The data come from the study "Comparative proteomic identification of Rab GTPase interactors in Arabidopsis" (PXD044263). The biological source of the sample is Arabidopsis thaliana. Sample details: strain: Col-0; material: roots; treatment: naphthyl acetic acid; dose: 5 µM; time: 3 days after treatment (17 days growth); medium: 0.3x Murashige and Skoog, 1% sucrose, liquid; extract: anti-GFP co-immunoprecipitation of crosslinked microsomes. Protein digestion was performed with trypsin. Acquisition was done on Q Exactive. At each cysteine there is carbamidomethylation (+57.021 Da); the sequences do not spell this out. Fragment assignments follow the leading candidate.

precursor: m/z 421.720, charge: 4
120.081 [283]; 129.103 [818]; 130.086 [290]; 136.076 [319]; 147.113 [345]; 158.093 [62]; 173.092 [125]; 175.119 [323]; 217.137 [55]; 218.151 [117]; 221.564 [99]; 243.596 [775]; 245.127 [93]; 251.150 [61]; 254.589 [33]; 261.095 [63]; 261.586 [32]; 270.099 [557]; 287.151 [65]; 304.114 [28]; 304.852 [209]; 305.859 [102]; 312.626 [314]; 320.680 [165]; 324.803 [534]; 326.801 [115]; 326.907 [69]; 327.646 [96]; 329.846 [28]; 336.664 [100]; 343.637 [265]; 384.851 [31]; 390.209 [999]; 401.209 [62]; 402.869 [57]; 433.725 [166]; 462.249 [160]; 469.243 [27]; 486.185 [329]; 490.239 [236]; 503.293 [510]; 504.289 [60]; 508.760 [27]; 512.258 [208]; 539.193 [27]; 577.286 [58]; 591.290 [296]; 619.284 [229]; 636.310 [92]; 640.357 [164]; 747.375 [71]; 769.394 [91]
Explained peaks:
m/z 175.119: y1
m/z 390.209: y4
m/z 503.293: y5
m/z 640.357: y6
m/z 320.680: y6²⁺
m/z 769.394: y7
m/z 433.725: y8²⁺
m/z 469.243: y9²⁺
m/z 490.239: b4
m/z 619.284: b5
m/z 747.375: b6
m/z 591.290: b10²⁺
m/z 158.093: y1-NH3
m/z 245.127: y2-NH3
m/z 287.151: b2-NH3
m/z 462.249: a4
m/z 120.081: imm F
Proposed peptide: FRGEEKAPEHLGASR (0.99)
Modifications: none; Monoisotopic mass: 1682.8489 Da; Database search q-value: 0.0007; Protein match: Guanosine nucleotide diphosphate dissociation inhibitor 2 (GDI2, O24653); Species: Arabidopsis thaliana; Neutral mass: 1682.851 Da; Order taken from the database: F1-E4, G12-S14